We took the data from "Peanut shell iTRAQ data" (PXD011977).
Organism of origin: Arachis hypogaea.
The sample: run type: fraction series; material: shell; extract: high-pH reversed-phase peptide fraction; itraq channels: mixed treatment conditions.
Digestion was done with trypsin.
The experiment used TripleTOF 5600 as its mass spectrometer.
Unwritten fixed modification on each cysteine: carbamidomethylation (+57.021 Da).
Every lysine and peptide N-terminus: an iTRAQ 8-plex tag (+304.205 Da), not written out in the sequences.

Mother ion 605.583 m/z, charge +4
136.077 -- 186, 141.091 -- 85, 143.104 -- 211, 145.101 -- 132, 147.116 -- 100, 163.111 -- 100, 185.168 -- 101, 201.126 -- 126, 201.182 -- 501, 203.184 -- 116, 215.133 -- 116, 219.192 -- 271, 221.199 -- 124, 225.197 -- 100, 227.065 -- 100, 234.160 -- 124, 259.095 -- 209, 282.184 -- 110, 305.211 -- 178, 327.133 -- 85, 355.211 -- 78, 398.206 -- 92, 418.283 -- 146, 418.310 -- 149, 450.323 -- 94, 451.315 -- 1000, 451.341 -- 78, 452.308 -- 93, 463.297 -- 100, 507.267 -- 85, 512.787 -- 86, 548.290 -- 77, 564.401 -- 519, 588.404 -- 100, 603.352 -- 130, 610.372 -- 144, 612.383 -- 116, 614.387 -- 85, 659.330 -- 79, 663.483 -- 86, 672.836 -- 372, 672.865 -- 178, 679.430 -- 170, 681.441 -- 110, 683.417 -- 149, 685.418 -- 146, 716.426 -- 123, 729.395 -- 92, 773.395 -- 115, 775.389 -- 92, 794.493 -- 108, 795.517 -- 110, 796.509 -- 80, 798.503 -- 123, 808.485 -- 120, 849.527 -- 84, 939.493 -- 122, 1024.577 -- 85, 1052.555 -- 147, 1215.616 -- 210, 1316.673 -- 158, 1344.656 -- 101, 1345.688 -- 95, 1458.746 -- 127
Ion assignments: {"y(1)+ +K": 451.32, "y(2)+ +I": 564.40, "y(3)+ +V": 663.48, "y(5)+ +GE": 849.53, "b(2)+ +SD": 507.27, "b(5)+ +REF": 939.49, "b(6)+ +L": 1052.56, "b(7)+ +Y": 1215.62, "b(8)+ +E": 1344.66, "b(8)++": 672.84, "b(9)++ +I": 729.40, "b(4)-NH3+": 775.39, "a(8)+": 1316.67, "imm Y": 136.08, "cleaved tag": 305.21}
Rank 1: SDREFLYEILGEVIK
Estimated probability: 99%
Calculated mass: 2418.3620 Da; Matched intensity: 36%; Bonds covered: 10 of 14; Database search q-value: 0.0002